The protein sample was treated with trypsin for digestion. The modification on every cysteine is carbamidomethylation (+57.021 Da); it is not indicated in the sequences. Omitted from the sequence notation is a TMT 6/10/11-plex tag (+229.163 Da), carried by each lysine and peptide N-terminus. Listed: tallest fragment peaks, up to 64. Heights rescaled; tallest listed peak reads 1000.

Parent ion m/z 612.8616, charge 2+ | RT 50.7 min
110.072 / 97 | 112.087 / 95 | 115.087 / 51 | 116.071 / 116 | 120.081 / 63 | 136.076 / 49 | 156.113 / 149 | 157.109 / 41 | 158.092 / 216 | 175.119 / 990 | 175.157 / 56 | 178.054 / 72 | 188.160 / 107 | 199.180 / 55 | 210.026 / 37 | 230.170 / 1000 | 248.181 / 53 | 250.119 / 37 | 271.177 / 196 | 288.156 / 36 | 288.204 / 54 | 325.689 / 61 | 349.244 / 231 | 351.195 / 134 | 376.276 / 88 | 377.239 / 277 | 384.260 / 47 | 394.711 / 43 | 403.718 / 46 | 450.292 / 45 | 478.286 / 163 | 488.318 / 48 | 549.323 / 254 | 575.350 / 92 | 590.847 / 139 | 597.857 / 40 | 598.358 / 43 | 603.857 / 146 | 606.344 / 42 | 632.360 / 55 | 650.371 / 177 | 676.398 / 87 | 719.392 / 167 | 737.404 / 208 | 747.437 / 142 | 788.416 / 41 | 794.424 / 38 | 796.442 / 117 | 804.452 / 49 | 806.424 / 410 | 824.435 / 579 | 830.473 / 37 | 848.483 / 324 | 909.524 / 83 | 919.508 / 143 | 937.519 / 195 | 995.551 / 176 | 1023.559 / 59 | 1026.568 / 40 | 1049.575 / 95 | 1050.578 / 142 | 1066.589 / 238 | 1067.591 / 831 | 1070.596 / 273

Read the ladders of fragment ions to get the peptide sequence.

The neutral mass calculated from the precursor m/z 612.8616 and charge 2+ is 1223.709 Da.

The y series is read from the C-terminus and starts from water plus a proton (19.018):
y1 175.119: +156.101 = R
y2 288.204: +113.085 = L/I
y4 488.318: +200.114 = a gap that fits L/I + S, or T + V (order open)
y5 575.350: +87.032 = S
y6 676.398: +101.048 = T
y7 747.437: +71.039 = A
y8 848.483: +101.046 = T
Remainder from the last y ion to MH+: 376.23 = F with the terminal +229.16

The b-ion series, read from the N-terminus, with a start of 1.007 (one proton):
b1 377.239: +376.232 = F with the terminal +229.16
b2 478.286: +101.047 = T
b3 549.323: +71.037 = A
b4 650.371: +101.048 = T
b5 737.404: +87.033 = S
b6 824.435: +87.031 = S
b7 937.519: +113.084 = L/I
Subtracting water and the last b ion from MH+: 269.19 = a gap that fits L/I + R (order open)

FTATSSLLR matches; calculated mass 1223.708 Da. The masses do not tell L from I, so that choice is not read from the ladders.

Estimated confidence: 99%
What each peak is: 175.12 (y1+); 288.20 (y2+); 488.32 (y4+); 575.35 (y5+); 676.40 (y6+); 747.44 (y7+); 848.48 (y8+); 377.24 (b1+); 478.29 (b2+); 549.32 (b3+); 650.37 (b4+); 737.40 (b5+); 824.44 (b6+); 937.52 (b7+); 157.11 (y1-H2O+); 158.09 (y1-NH3+); 271.18 (y2-NH3+); 384.26 (y3-NH3+); 830.47 (y8-H2O+); 632.36 (b4-H2O+); 719.39 (b5-H2O+); 806.42 (b6-H2O+); 919.51 (b7-H2O+); 349.24 (a1+); 450.29 (a2+); 796.44 (a6+); 909.52 (a7+); 603.86 (precursor-H2O++); 288.16 (internal-SSL); 112.09 (imm R-NH3); 120.08 (imm F); 230.17 (tag ion)